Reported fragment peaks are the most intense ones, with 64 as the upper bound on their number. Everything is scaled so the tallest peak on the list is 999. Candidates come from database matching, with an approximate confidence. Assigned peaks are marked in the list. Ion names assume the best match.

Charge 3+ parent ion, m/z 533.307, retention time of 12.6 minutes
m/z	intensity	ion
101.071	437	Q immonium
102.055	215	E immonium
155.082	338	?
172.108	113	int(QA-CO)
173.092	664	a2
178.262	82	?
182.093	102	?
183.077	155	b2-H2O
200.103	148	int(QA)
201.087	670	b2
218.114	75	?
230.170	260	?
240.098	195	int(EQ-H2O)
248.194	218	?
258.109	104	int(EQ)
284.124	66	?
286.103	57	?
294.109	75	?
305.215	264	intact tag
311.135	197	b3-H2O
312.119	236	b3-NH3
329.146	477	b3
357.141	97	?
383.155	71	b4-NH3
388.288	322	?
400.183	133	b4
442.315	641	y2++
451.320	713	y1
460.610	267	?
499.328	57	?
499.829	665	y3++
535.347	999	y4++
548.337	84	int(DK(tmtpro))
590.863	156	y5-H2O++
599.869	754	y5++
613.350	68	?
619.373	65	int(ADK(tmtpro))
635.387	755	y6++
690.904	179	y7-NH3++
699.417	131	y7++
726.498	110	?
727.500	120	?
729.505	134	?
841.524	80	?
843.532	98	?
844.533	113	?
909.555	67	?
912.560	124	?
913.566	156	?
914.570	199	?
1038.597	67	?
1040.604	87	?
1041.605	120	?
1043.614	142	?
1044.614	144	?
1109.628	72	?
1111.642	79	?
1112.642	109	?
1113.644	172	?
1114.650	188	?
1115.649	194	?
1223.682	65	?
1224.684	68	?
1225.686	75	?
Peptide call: AEQAEADK(tmtpro)K(tmtpro) (0.99)
PTMs: a TMTpro tag on K8 and a TMTpro tag on K9
Formula: C56[13C]14H118N14[15N]4O23
Calculated mass: 1596.8968 Da
Backbone bonds with an ion: 7 of 8
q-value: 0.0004

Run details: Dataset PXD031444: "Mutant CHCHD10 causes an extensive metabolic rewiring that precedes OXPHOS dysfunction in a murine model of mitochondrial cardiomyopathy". The sample was obtained from Mus musculus. Sample details: material: heart. Cleavage enzyme: trypsin. Spectra from Orbitrap Fusion Lumos, fragmentation method HCD.